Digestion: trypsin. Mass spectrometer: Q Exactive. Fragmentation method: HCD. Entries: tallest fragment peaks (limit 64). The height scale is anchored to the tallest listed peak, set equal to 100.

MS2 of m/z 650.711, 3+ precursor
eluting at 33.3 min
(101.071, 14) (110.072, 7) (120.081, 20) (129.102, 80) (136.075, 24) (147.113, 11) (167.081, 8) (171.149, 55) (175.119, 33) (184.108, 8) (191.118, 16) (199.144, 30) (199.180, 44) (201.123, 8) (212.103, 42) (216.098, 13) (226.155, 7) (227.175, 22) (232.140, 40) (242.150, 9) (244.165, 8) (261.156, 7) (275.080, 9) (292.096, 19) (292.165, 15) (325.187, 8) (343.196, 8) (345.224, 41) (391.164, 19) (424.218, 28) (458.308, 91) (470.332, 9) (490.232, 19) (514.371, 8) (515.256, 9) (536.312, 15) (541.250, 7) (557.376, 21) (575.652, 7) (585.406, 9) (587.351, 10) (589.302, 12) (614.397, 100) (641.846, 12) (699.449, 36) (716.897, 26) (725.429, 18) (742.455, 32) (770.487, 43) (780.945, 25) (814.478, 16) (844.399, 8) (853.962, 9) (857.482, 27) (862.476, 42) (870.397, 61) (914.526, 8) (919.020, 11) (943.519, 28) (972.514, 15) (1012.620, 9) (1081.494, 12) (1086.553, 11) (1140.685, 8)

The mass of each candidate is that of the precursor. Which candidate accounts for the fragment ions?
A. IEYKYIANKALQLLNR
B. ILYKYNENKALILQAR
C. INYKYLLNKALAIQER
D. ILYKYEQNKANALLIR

D, peptide ILYKYEQNKANALLIR. The b and y ion matches total 3 for A, 6 for B, 2 for C and 12 for D.

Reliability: almost certain, 99%
Interpreted peaks: {"Q immonium": 101.07, "Y immonium": 136.08, "y1": 175.12, "a2": 199.18, "b2": 227.18, "y4": 514.37, "y5": 585.41, "y6": 699.45, "y12++": 716.90, "y7": 770.49, "y13++": 780.95, "y14-NH3++": 853.96, "y14++": 862.48, "y15++": 919.02, "y9": 1012.62, "y10": 1140.69}
Probably mixed in: VVSGM[Oxidation]VNC[Carbamidomethyl]NDDQGVLLGR [z=3] - b2 199.14, y2 232.14, b4 343.20, y3 345.22, y4 458.31, b5 490.23, y5 557.38, b6 589.30, y6 614.40, y7 742.46, y8 857.48, y9 972.51, y10 1086.55